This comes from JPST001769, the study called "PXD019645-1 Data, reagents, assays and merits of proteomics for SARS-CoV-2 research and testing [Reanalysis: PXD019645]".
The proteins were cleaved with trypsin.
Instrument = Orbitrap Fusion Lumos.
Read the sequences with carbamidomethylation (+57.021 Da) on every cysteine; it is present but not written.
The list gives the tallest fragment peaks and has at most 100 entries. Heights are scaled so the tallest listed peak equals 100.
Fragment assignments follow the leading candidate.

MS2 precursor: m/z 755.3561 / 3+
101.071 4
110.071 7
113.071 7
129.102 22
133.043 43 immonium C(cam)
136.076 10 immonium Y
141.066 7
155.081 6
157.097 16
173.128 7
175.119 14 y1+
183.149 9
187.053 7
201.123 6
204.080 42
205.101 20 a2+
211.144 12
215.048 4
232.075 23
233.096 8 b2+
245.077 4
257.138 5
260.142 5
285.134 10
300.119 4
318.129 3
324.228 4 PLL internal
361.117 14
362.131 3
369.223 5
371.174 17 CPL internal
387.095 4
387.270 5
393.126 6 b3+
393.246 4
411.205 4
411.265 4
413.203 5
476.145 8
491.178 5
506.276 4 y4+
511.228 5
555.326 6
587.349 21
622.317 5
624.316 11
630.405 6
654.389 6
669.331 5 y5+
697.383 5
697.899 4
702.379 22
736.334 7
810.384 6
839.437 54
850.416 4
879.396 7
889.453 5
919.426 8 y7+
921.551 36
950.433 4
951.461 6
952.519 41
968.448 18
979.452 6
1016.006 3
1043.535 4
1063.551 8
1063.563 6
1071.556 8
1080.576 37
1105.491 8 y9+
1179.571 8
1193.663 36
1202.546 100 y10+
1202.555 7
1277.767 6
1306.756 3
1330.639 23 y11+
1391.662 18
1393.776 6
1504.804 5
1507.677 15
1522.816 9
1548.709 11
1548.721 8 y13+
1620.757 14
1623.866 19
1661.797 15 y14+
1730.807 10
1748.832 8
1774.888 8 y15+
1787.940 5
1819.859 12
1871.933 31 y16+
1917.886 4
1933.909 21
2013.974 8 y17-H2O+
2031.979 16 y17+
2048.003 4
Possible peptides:
- TMCPLLSMKPGEYSYFSPR | firm
Formula: C101H154N24O29S3; Monoisotopic mass: 2263.0476 Da; Precursor error: -0.5 ppm; Matched intensity: 30%; Bonds covered: 12 of 18; Observed mass: 2263.046 Da
Likely also present: HFPELADSAINAQLDLCEDEDVSIRR/4 at m/z 754.11, with b2+ 285.134, b4+ 511.228, b5+ 624.316, y5+ 630.405, b9+ 968.448, y11+ 1391.662